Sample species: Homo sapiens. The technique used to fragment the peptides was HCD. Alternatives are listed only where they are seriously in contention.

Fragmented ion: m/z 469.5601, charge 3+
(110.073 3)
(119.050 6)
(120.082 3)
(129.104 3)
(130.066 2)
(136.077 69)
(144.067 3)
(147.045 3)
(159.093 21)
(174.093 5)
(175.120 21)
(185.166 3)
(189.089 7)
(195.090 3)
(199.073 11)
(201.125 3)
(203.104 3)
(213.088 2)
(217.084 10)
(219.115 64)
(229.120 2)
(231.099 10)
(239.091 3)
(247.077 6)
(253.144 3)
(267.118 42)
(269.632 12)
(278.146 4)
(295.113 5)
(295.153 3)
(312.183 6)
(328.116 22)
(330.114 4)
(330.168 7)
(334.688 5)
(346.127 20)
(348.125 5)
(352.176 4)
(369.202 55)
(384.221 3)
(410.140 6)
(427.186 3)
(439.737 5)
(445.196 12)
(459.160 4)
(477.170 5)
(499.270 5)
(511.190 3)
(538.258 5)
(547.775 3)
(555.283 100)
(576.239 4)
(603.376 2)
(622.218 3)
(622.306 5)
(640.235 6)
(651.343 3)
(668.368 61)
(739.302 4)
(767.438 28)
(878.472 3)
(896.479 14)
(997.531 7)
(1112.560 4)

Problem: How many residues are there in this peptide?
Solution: Number of residues: 11.

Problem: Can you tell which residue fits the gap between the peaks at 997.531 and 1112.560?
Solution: The distance between the peaks is 115.029, which fits the residue mass of aspartate (D), 115.027.

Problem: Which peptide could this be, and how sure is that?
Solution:
1. YMDTEVLWGHR [99%]

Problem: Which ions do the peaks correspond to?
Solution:
110.073 → imm H
136.077 → imm Y
159.093 → imm W
175.120 → y1
189.089 → int. DT-CO
195.090 → int. GH
199.073 → int. DT-H2O
201.125 → int. EV-CO
203.104 → int. TE-CO
213.088 → int. TE-H2O
217.084 → int. DT
229.120 → int. EV
231.099 → int. TE
247.077 → int. MD
267.118 → a2
269.632 → y4-NH3²⁺
278.146 → y4²⁺
295.113 → b2
295.153 → y2-NH3
312.183 → y2
328.116 → int. DTE-H2O
330.114 → int. MDT-H2O
330.168 → int. TEV
334.688 → y5²⁺
346.127 → int. DTE
348.125 → int. MDT
352.176 → y3-NH3
369.202 → y3
384.221 → y6²⁺
410.140 → b3
439.737 → y7-H2O²⁺
445.196 → int. DTEV
477.170 → int. MDTE
499.270 → y8²⁺
511.190 → b4
538.258 → y4-NH3
547.775 → y9-H2O²⁺
555.283 → y4
622.218 → b5-H2O
622.306 → y10²⁺
640.235 → b5
651.343 → y5-NH3
668.368 → y5
739.302 → b6
767.438 → y6
878.472 → y7-H2O
896.479 → y7
997.531 → y8
1112.560 → y9

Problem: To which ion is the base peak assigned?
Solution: That peak, m/z 555.283, is y4: the last 4 residues (WGHR), charge 1+.